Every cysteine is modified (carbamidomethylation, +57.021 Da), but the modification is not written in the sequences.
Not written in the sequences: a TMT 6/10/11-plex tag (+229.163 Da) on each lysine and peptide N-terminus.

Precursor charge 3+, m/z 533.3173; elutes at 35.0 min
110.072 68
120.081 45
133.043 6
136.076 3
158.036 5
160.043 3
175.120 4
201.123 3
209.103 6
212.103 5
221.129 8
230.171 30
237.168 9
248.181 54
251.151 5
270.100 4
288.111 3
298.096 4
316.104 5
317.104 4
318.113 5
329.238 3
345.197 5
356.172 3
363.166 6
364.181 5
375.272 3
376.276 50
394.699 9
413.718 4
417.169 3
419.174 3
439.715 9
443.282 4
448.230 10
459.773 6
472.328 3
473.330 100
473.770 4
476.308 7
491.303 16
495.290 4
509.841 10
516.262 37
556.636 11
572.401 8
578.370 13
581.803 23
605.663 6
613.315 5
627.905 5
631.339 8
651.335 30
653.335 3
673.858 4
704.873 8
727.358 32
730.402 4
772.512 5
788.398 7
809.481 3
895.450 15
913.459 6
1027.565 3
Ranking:
- GNDPNVSLVPK, 99%
Modifications: only the fixed ones
Molecular formula: C65[13C]8H122N16[15N]2O21
Calculated mass: 1596.9241 Da
Precursor mass error: +3.7 ppm
Matched intensity: 38%
Cleavages seen: 8 of 10
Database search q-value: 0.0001
Species: Rattus norvegicus
Neutral mass: 1596.930 Da
Order not shown by the fragments: G1-D3
Peak annotations:
- 230.171: intact tag
- 237.168: y2(2+)
- 376.276: y1
- 473.330: y2
- 516.262: b3
- 572.401: y3
- 613.315: b4
- 727.358: b5
- 772.512: y5
- 895.450: b7-H2O
- 913.459: b7

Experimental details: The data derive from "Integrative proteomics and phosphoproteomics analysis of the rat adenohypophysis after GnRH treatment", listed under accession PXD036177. organism=Rattus norvegicus. Recorded for this sample: material: adenohypophysis; multiplexed conditions: negative control and GnRH (gonadorelin) treated. The enzyme used for digestion was trypsin. Instrument: Q Exactive HF, HCD.